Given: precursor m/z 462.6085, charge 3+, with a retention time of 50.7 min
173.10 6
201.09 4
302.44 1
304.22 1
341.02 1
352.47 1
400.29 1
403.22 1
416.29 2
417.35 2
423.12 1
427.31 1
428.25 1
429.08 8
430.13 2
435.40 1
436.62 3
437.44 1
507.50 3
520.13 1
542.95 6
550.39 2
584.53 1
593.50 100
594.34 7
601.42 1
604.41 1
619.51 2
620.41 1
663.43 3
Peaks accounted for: 507.50 = y9^2; 593.50 = y11^2 +TA; 429.08 = y12^3 +V; 201.09 = b2 +TV; 173.10 = a2
Candidates:
* TVTAVDVVNALRK (confidence 0.99)
Molecular formula: C60H108N18O19 | Calculated monoisotopic mass: 1384.8038 Da | Matched intensity: 72% | Cleavages seen: 3 of 12 | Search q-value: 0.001 | From protein: Histone H4 (TCDM_13771, V5BAE8) | Neutral mass: 1384.804 Da

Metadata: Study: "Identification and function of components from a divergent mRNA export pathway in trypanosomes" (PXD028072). This one is from Trypanosoma cruzi Dm28c. Experimental condition: strain: Dm28c; genotype: wild type. Proteolysis: trypsin. Spectra from LTQ Orbitrap XL ETD. Fragment masses are of low resolution, good to about 0.5 m/z.